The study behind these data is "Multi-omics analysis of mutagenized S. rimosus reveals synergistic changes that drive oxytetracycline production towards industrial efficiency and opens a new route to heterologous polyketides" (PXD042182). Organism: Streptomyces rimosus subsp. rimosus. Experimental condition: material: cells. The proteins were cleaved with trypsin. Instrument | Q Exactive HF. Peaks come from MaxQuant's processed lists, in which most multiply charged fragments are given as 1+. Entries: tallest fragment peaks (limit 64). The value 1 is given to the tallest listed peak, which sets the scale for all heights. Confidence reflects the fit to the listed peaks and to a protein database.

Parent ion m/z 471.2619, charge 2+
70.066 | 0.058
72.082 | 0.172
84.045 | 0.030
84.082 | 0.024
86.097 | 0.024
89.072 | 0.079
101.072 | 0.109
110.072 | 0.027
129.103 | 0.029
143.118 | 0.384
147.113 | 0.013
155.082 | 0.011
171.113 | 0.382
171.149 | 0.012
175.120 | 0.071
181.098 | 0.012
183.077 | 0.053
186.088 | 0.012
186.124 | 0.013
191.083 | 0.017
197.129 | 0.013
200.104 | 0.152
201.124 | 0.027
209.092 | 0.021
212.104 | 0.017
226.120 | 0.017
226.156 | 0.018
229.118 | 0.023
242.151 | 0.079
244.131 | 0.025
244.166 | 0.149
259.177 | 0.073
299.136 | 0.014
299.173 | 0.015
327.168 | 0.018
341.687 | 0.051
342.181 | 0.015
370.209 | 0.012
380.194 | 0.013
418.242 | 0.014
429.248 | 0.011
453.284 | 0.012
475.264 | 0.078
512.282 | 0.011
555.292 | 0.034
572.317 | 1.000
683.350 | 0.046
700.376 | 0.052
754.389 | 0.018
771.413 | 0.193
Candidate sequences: {"AVAQPGGSVR": "99%"}
Calculated mass: 940.5090 Da | Precursor mass error: +0.2 ppm | Cleavages seen: 6 of 9 | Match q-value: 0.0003 | From protein: Bifunctional purine biosynthesis protein PurH (purH, A0ABY3Z526) | Location: 493-502 | Measured neutral mass: 940.509 Da | Residues whose order the peaks leave open: A1-V2, G7-V9
Explained peaks:
ion	m/z
immonium P	70.066
immonium V	72.082
immonium Q-NH3	84.045
immonium Q	101.072
a2+	143.118
int PG	155.082
b2+	171.113
y1+	175.120
int AQ	200.104
int PGG	212.104
int QP	226.120
b3+	242.151
int GSV	244.131
int PGGS	299.136
int VAQ	299.173
y7-H2O++	341.687
y7-NH3++	342.181
b4+	370.209
y4+	418.242
y5+	475.264
y6-NH3+	555.292
y6+	572.317
y7-NH3+	683.350
y7+	700.376
y8-NH3+	754.389
y8+	771.413